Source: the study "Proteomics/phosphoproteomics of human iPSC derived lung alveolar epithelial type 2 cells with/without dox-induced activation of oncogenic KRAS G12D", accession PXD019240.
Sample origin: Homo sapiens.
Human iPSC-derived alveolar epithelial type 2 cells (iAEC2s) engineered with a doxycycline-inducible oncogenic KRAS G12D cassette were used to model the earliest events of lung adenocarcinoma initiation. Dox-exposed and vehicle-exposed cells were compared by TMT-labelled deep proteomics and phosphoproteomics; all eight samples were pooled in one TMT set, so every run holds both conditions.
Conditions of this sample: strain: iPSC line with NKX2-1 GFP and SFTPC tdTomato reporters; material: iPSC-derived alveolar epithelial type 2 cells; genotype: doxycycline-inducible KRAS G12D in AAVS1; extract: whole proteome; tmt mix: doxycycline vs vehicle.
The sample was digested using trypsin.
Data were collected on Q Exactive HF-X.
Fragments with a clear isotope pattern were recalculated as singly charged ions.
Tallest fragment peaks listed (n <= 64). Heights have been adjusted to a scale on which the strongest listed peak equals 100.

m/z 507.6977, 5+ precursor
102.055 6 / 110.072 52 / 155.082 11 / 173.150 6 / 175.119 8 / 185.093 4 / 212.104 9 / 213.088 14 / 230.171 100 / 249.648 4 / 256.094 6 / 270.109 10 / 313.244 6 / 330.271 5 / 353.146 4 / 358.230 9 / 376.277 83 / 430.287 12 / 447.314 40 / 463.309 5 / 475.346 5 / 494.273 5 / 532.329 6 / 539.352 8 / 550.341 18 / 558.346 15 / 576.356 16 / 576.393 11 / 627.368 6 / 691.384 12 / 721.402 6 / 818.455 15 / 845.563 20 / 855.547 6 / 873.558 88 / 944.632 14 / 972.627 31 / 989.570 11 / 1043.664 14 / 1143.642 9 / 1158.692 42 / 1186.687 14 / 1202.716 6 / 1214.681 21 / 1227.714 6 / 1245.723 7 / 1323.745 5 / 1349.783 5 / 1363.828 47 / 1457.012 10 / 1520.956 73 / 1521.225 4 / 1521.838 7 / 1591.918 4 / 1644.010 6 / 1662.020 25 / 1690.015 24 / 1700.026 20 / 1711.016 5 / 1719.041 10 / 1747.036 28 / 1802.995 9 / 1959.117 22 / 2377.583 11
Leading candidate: [TMT6plex]-QGTK[TMT6plex]VADSSK[TMT6plex]GPDEAK[TMT6plex], high
Mods: a TMT 6/10/11-plex tag on the N-terminus, a TMT 6/10/11-plex tag on K4, a TMT 6/10/11-plex tag on K10 and a TMT 6/10/11-plex tag on K16
Elemental formula: C98[13C]16H192N24[15N]4O35
Theoretical neutral mass: 2533.4523 Da
Precursor error: -0.1 ppm
Share of listed intensity explained: 61%
Bond coverage: 13 of 15
Precursor neutral mass: 2533.452 Da
Residues whose order the peaks leave open: G2-K4
Fragment ions: y1+ 376.28, y2+ 447.31, y3+ 576.36, y4+ 691.38, y7+ 1202.72, b1+ 358.23, b4+ 873.56, b5+ 972.63, b6+ 1043.66, b7+ 1158.69, b8+ 1245.72, b10+ 1690.02, b11+ 1747.04, b13+ 1959.12, y2-NH3+ 430.29, y3-H2O+ 558.35, b4-H2O+ 855.55, b8-H2O+ 1227.71, a4+ 845.56, a5+ 944.63, a10+ 1662.02, a11+ 1719.04, internal-GP 155.08, internal-PD-CO 185.09, internal-PD 213.09, internal-GPD 270.11, internal-SSK[TMT6plex] 532.33, internal-K[TMT6plex]GPD 627.37, imm E 102.06, intact tag 230.17